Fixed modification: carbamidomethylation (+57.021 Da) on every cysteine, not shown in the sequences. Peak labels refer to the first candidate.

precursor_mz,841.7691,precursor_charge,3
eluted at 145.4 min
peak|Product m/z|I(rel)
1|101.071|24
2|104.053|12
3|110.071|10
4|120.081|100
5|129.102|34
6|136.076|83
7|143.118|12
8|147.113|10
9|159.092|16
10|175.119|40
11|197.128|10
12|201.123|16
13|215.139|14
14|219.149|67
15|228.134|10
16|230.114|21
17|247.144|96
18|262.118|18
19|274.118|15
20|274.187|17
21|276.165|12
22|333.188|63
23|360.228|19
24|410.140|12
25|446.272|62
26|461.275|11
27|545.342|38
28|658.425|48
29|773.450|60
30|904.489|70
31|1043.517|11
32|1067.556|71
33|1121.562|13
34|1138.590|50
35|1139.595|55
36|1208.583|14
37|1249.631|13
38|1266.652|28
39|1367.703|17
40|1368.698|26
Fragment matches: Imm-Q = 101.071, Imm-M = 104.053, Imm-F = 120.081, Imm-Y = 136.076, y1 = 175.119, int(LT-18) = 197.128, int(LT) = 215.139, a2 = 219.149, int(NL) = 228.134, int(TQ) = 230.114, b2 = 247.144, int(FN) = 262.118, y2 = 276.165, y3 = 333.188, b3 = 360.228, int(YMD) = 410.140, y4 = 446.272, b4 = 461.275, y5 = 545.342, y6 = 658.425, y7 = 773.450, y8 = 904.489, b9 = 1043.517, y9 = 1067.556, y10-17 = 1121.562, y10 = 1138.590, y10+i = 1139.595, y11-17 = 1249.631, y11 = 1266.652, y12 = 1367.703, y12+i = 1368.698
Interpretation: VFLTTGYFNLTQAYMDLVLGTR
Estimated probability: 99%
Elemental formula: C117H179N27O33S
Error: -1.0 ppm
Measured neutral mass: 2522.285 Da
Stretches of unproven order: V1-F2, T5-N9

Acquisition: The sample is from Mus musculus. Sample details: genotype: wild type; material: lung; extract: integral membrane fraction (carbonate-extracted); time: adult. The peptides come from proteins digested with trypsin.